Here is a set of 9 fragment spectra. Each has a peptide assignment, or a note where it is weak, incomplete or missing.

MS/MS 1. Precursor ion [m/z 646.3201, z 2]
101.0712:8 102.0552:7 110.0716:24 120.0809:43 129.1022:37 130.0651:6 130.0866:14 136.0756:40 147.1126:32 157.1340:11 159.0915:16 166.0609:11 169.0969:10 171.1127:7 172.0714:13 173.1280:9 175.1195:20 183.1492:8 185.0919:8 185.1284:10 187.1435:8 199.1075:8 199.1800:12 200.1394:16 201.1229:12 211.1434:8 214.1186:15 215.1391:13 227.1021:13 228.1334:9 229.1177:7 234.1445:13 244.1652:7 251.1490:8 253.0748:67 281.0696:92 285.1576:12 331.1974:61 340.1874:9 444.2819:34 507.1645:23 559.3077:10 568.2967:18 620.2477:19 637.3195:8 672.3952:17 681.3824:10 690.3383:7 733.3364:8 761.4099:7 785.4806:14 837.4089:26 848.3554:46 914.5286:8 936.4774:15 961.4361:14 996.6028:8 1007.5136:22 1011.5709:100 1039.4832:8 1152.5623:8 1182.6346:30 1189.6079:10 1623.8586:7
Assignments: y1 = 147.11; y2 = 234.14; y3 = 331.20; y4 = 444.28; y5 = 559.31; y6 = 672.40; y7 = 785.48; y8 = 914.53; y9 = 1011.57; b2 = 281.07; b4 = 507.16; b5 = 620.25; b6 = 733.34; b7 = 848.36; b8 = 961.44; y1-H2O = 129.10; y1-NH3 = 130.09; a2 = 253.07; precursor-H2O++ = 637.32; internal LP-CO = 183.15; internal PS = 185.09; internal PE-CO = 199.11; internal LD-CO = 201.12; internal LP = 211.14; internal PE = 227.10; internal LD = 229.12; internal PEI = 340.19; internal PEILD = 568.30; internal PEILDL = 681.38; Imm-E = 102.06; Imm-H = 110.07
Interpretation: C(+39.99)HPEILDLPSK, likely, 75%
Precursor neutral mass: 1290.626 Da

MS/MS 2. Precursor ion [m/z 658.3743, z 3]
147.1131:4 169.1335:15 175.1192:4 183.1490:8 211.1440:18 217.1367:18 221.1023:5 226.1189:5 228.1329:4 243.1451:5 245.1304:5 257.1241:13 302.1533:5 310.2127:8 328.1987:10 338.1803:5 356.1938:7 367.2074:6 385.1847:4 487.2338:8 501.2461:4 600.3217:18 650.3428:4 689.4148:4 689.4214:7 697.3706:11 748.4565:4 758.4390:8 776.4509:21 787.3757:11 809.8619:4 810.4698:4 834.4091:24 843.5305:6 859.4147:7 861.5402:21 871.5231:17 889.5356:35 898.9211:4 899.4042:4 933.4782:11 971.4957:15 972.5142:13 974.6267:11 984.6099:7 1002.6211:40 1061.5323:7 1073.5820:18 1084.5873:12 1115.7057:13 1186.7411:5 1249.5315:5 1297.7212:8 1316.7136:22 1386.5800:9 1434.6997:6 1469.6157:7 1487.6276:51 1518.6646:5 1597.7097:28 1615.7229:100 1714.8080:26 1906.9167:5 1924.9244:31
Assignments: y1 = 147.11; y8 = 787.38; y10 = 971.50; y11 = 1084.59; b6 = 689.42; b7 = 776.45; b8 = 889.54; b9 = 1002.62; b10 = 1115.71; b11 = 1186.74; b7-H2O = 758.44; b8-H2O = 871.52; b9-H2O = 984.61; a7 = 748.46; a8 = 861.54; a9 = 974.63; internal IHS = 338.18
Interpretation: GKRPIHSILIAN(-17.03)NGMAAVK, unlikely, 20%; or GKRPIHSILIANN(-17.03)GMAAVK, unlikely, 20%
Too few site-determining ions to place the modification firmly.
Precursor neutral mass: 1972.101 Da

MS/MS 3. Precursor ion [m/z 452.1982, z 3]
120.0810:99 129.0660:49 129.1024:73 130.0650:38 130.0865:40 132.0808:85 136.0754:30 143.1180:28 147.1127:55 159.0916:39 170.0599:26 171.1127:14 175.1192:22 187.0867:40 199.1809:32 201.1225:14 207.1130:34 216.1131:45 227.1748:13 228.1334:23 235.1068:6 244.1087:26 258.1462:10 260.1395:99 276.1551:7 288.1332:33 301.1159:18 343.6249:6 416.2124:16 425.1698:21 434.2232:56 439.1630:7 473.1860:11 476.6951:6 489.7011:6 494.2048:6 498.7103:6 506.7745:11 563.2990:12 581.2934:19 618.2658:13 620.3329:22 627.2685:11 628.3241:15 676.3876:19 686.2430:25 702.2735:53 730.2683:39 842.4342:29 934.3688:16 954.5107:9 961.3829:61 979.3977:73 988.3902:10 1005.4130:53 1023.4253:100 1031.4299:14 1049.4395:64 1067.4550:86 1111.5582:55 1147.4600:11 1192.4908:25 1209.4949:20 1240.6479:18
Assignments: y1 = 147.11; y2 = 276.16; y4 = 434.22; y5 = 581.29; y8++ = 498.71; y9 = 1067.46; y10++ = 627.27; b2 = 288.13; y1-H2O = 129.10; y1-NH3 = 130.09; y2-H2O = 258.15; y4-H2O = 416.21; y8-NH3 = 979.40; y9-H2O = 1049.44; y10-H2O++ = 618.27; a2 = 260.14; Imm-F = 120.08; Imm-Y = 136.08; Imm-W = 159.09
Interpretation: TWAYETFGTEK with a sodium ion in place of a proton (+21.982 Da) (unlocalised), probable, 90%
Precursor neutral mass: 1353.573 Da

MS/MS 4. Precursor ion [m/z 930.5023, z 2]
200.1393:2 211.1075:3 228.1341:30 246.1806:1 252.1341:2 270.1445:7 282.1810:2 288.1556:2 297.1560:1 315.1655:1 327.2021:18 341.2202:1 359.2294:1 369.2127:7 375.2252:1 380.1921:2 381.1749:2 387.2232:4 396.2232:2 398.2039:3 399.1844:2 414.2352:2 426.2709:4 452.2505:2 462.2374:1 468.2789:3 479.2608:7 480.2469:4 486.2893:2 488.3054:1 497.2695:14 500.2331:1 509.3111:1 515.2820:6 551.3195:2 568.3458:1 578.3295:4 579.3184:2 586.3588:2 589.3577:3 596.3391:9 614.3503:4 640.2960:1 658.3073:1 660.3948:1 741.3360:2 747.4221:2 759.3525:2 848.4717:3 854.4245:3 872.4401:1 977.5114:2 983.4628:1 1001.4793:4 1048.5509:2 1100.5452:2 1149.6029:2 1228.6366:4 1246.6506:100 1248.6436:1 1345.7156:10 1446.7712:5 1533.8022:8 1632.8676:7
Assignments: y2 = 246.18; y3 = 375.23; y4 = 488.31; y5 = 589.36; y6 = 660.39; y7 = 747.42; y8 = 848.47; y9 = 977.51; y10 = 1048.55; y11 = 1149.60; y12 = 1246.65; y13 = 1345.72; y14 = 1446.77; y15 = 1533.80; y16 = 1632.87; b2 = 228.13; b3 = 327.20; b4 = 414.24; b5 = 515.28; b6 = 614.35; y12-H2O = 1228.64; b2-NH3 = 211.11; b4-H2O = 396.22; b5-H2O = 497.27; b6-H2O = 596.34; a2 = 200.14; a6 = 586.36; internal PTA-H2O = 252.13; internal PTA = 270.14; internal VST = 288.16; internal QVS-H2O = 297.16; internal QVS = 315.17; internal VPTA = 369.21; internal VSTV = 387.22; internal PTAE = 399.18; internal PTAET = 500.23
Interpretation: VQVSTVPTAETSATIEVK, confident, 99%
Calculated monoisotopic mass: 1858.9888 Da
Share of listed intensity explained: 81%
Precursor neutral mass: 1858.990 Da

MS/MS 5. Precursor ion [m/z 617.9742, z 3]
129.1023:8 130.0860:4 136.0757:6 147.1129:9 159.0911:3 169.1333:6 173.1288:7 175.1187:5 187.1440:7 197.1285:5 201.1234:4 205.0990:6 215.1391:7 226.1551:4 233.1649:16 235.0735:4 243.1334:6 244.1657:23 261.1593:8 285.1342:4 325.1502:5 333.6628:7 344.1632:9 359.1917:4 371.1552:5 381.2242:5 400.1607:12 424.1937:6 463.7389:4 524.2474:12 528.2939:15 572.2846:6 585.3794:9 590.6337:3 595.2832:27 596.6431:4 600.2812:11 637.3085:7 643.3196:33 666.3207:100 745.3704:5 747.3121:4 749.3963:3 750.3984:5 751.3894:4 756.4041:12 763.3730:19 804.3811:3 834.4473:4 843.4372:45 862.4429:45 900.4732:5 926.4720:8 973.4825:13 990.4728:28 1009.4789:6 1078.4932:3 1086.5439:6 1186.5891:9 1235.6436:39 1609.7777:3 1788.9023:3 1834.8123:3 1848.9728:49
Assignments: y1 = 147.11; y2 = 244.17; y3 = 381.22; y4 = 528.29; y5 = 643.32; y6 = 756.40; y7 = 843.44; y8 = 990.47; y10 = 1186.59; y15 = 1609.78; b2 = 243.13; b5 = 524.25; b6 = 595.28; b7 = 666.32; b7++ = 333.66; b8 = 763.37; b9 = 862.44; b10 = 1009.48; y1-H2O = 129.10; y1-NH3 = 130.09; y2-H2O = 226.16; y8-CH4SO = 926.47; b8-H2O = 745.37; b11-H2O = 1078.49; a2 = 215.14; a9 = 834.45; precursor-CH4SO+++ = 596.64; internal PV-CO = 169.13; internal IS-CO = 173.13; internal PV = 197.13; internal IS = 201.12; internal M(+15.99)S = 235.07; internal FH = 285.13; internal PVM(+15.99) = 344.16; internal DFH = 400.16
Interpretation: (+27.99)-TISGHAAPVM(+15.99)SIDFHPK, likely, 75%; or TIS(+27.99)GHAAPVM(+15.99)SIDFHPK, unlikely, 5%
Too few site-determining ions to place the modification firmly.
Precursor neutral mass: 1850.901 Da

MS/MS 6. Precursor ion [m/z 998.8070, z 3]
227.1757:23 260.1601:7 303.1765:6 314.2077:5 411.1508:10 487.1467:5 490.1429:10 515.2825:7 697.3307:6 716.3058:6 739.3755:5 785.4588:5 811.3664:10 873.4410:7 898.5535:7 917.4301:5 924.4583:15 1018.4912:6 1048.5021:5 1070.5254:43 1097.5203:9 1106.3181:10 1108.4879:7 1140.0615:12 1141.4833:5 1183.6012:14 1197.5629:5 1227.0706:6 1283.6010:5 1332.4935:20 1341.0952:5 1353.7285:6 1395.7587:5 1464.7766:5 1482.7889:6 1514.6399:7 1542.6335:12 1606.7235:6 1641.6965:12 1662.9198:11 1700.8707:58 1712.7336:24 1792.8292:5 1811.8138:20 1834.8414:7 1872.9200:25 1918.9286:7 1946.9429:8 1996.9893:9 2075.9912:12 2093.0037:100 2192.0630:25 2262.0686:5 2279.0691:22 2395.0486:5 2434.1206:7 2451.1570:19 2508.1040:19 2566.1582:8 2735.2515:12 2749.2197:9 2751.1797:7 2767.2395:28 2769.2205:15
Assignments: y2 = 260.16; y6 = 739.38; y9 = 1070.53; y10 = 1183.60; y12 = 1353.73; y15 = 1662.92; y17 = 1872.92; y18++ = 1018.49; y19 = 2093.00; y20 = 2192.06; y21 = 2279.07; y21++ = 1140.06; y22++ = 1197.56; y23 = 2451.16; y24 = 2566.16; y24++ = 1283.60; y25++ = 1341.10; b2 = 227.18; b3 = 314.21; b7 = 716.31; b13 = 1332.49; b15 = 1542.63; b16 = 1641.70; b17 = 1712.73; b18 = 1811.81; b24 = 2508.10; b26 = 2735.25; y19-NH3 = 2075.99; y21-NH3 = 2262.07; y23-NH3 = 2434.12; y26-NH3 = 2751.18; a15 = 1514.64; internal PSFHDI = 697.33
Interpretation: LLSDDGDSVGYGDPLVAVLPSFHDINIQ with a calcium ion in place of two protons (+37.947 Da); the site is not settled, probable, 90%
Precursor neutral mass: 2993.399 Da

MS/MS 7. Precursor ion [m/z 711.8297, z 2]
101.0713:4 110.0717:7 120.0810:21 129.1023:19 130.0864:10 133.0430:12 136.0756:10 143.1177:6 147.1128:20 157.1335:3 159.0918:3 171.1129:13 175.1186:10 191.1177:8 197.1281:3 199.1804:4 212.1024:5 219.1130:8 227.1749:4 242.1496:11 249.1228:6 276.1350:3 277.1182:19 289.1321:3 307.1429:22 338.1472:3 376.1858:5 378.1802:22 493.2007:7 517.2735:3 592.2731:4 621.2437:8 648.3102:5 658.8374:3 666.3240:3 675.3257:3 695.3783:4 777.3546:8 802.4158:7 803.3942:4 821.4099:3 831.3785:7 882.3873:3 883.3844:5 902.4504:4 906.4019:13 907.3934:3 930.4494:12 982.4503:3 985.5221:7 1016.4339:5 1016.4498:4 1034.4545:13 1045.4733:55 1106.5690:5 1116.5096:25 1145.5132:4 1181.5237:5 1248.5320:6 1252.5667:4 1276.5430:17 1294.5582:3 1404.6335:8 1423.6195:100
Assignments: y1 = 147.11; y2 = 307.14; y3 = 378.18; y4 = 493.20; y5 = 592.27; y7 = 802.42; b5 = 621.24; b7 = 831.38; b8 = 930.45; b9 = 1045.47; b10 = 1116.51; b11 = 1276.54; y1-H2O = 129.10; y1-NH3 = 130.09; y2-H2O = 289.13; a8 = 902.45; Imm-C(cam) = 133.04; Imm-Y = 136.08
Interpretation: C(+39.99)TGYRPLVDAC(+57.02)K, likely, 70%; or C(+39.99)TGYRPIVDAC(+57.02)K, unlikely, 5%
I/L variants: identical fragment masses.
Precursor neutral mass: 1421.645 Da

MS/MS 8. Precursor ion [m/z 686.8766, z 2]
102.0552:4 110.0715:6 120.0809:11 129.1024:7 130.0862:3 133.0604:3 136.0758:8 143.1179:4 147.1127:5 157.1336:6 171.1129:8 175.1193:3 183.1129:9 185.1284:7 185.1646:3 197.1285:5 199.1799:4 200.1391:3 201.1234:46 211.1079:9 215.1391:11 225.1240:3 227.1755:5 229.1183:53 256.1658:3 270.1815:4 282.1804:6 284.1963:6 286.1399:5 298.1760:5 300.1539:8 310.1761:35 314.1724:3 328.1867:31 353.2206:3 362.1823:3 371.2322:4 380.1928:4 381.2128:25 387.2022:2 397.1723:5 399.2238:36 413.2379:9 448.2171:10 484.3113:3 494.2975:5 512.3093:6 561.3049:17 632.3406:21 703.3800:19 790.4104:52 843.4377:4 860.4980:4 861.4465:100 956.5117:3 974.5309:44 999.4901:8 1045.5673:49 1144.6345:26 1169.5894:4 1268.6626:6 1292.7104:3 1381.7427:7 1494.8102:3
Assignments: y1 = 147.11; y4 = 448.22; y5 = 561.30; y6 = 632.34; y7 = 703.38; y8 = 790.41; y9 = 861.45; y10 = 974.53; y11 = 1045.57; y12 = 1144.63; b2 = 229.12; b3 = 328.19; b4 = 399.22; b5 = 512.31; y1-H2O = 129.10; y1-NH3 = 130.09; y9-H2O = 843.44; y10-H2O = 956.51; b2-H2O = 211.11; b3-H2O = 310.18; b4-H2O = 381.21; b5-H2O = 494.30; a1 = 102.06; a2 = 201.12; a5 = 484.31; internal VA-CO = 143.12; internal AI-CO = 157.13; internal VA = 171.11; internal AI = 185.13; internal AIA = 256.17; internal VVA = 270.18; internal VAI = 284.20; Imm-F = 120.08
Interpretation: EVVAIASAALD(-18.01)GFK, probable, 85%
Calculated monoisotopic mass: 1371.7398 Da
Share of listed intensity explained: 81%
Precursor neutral mass: 1371.739 Da

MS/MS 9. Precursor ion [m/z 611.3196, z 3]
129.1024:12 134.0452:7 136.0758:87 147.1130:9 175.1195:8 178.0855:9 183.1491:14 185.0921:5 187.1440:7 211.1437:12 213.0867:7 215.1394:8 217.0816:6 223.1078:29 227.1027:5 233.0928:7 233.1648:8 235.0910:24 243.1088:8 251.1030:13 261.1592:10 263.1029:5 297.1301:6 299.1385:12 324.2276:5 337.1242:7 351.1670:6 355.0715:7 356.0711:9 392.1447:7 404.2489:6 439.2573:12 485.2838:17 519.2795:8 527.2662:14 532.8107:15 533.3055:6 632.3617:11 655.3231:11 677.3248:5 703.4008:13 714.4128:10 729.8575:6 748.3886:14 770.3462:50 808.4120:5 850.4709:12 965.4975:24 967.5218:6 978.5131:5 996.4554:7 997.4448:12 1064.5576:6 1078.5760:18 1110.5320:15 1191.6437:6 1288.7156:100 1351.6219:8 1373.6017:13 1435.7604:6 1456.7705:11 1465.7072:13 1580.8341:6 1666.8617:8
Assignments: y1 = 147.11; y3 = 404.25; y4 = 519.28; y5 = 632.36; y6 = 703.40; y7 = 850.47; y8 = 965.50; y9 = 1078.58; y10 = 1191.64; y11 = 1288.72; y12 = 1435.76; y15 = 1666.86; b2 = 251.10; y1-H2O = 129.10; b2-H2O = 233.09; a2 = 223.11; internal PL-CO = 183.15; internal PL = 211.14; internal DF = 263.10; internal PLL = 324.23; internal PLLD = 439.26; Imm-Y = 136.08
Interpretation: YSSGFPLLDFAIDKEK as its M+2 isotope, confident, 99%
Calculated monoisotopic mass: 1828.9247 Da
Share of listed intensity explained: 50%
Precursor neutral mass: 1830.937 Da (M+2 peak)

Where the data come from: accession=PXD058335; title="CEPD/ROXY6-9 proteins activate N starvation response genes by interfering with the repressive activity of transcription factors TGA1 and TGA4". Origin (species): Arabidopsis thaliana. The peptides come from proteins digested with trypsin. The measurements were made on Q Exactive HF. Note that fragments of known charge are reported as if singly charged.